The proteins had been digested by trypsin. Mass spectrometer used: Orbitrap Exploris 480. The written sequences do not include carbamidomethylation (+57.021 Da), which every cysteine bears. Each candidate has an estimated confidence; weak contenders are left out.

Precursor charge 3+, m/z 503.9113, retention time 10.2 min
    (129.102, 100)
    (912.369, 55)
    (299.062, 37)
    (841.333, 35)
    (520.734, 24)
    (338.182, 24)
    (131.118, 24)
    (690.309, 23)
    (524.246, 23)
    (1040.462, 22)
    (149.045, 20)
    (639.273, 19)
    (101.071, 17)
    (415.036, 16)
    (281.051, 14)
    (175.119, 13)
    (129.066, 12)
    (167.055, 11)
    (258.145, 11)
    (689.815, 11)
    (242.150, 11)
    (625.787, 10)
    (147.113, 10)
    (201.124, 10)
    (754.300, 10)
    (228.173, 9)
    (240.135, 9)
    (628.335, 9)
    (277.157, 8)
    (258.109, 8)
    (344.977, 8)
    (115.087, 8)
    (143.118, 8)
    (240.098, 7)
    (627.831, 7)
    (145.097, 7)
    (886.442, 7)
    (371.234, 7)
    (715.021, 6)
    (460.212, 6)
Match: IQEVKASDDGEYR (99%)
Molecular formula: C63H100N18O25
Calculated mass: 1508.7107 Da
Precursor error: +0.9 ppm
Intensity explained: 47%
Precursor neutral mass: 1508.712 Da
Residues whose order the peaks leave open: I1-Q2, E3-V4, G10-E11
Peak assignments: {"y1": 175.119, "y2": 338.182, "y4": 524.246, "y5": 639.273, "y6": 754.300, "y7": 841.333, "y8": 912.369, "y9": 1040.462, "y9++": 520.734, "b2": 242.150, "y11-H2O++": 625.787, "y12-H2O++": 689.815, "y12-NH3++": 690.309, "int(VK)": 228.173, "int(QE-H2O)": 240.098, "int(QE)": 258.109, "Imm-Q": 101.071}